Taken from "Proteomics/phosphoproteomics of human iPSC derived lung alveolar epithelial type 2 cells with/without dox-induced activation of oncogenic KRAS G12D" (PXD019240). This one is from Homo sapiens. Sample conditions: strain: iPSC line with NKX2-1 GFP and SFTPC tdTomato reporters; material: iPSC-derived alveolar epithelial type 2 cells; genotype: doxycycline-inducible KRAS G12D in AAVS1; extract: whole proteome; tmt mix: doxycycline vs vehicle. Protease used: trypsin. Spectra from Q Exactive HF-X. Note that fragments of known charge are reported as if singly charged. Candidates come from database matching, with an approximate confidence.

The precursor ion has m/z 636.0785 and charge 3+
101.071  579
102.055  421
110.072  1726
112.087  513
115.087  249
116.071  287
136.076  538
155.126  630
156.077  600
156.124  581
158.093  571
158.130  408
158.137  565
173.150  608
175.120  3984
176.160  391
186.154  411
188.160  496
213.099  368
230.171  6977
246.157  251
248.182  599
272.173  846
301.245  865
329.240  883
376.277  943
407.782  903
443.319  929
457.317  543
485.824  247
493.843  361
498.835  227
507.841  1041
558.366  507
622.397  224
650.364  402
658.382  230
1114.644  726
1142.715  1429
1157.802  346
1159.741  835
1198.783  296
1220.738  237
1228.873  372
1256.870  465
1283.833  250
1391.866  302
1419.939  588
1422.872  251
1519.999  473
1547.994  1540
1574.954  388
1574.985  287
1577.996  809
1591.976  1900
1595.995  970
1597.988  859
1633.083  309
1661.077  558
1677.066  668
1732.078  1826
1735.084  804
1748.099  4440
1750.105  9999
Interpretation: (tmt)-VK(tmt)NK(tmt)VYQLAR
Certainty: 0.99
Mods: a TMT 6/10/11-plex tag on the N-terminus, a TMT 6/10/11-plex tag on K2 and a TMT 6/10/11-plex tag on K4
Monoisotopic mass: 1905.2132 Da
Intensity explained: 34%
Cleavages seen: 8 of 9
Species: Homo sapiens
Peak labels: 101.071 Imm-Q; 112.087 Imm-R-NH3; 136.076 Imm-Y; 158.093 y1-NH3; 175.120 y1; 230.171 intact tag; 246.157 y2; 301.245 a1; 329.240 b1; 650.364 y5; 1157.802 b4; 1220.738 y8; 1228.873 a5; 1256.870 b5; 1419.939 b6; 1519.999 a7; 1547.994 b7; 1577.996 y9; 1633.083 a8; 1661.077 b8